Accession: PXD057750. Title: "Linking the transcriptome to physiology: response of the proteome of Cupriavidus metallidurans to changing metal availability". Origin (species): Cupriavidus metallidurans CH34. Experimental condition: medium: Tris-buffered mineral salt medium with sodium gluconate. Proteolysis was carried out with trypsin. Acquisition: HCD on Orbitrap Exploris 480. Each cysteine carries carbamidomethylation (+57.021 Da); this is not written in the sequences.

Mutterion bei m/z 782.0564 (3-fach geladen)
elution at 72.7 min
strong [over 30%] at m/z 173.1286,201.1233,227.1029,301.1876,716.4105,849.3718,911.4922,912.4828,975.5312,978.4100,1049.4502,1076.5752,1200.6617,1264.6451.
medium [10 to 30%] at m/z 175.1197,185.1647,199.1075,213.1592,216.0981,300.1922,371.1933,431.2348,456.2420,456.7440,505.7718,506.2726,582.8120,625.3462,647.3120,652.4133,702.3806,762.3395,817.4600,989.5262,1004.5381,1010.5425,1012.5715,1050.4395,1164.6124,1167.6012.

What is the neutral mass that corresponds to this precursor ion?
2343.147 Da; that is (m/z − 1.00728) times 3.

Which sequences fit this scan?
* VLQHFTGQVATLAESDTDAQGR	99%

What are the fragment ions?
m/z 175.1197: y1
m/z 185.1647: a2
m/z 213.1592: b2
m/z 431.2348: y4
m/z 456.2420: b8++
m/z 456.7440: b8++ M+1
m/z 505.7718: b9++
m/z 582.8120: b11-H2O++
m/z 625.3462: b5
m/z 647.3120: y6
m/z 762.3395: y7
m/z 849.3718: y8
m/z 978.4100: y9
m/z 1010.5425: b9
m/z 1049.4502: y10
m/z 1164.6124: b11-H2O
Probably mixed in: TVVSTTGTTPLAM[+15.9949]IR [z=2] - b2 201.1233, b3 300.1922, y4 506.2726, y6 716.4105, y7 817.4600, y9 975.5312, y10 1076.5752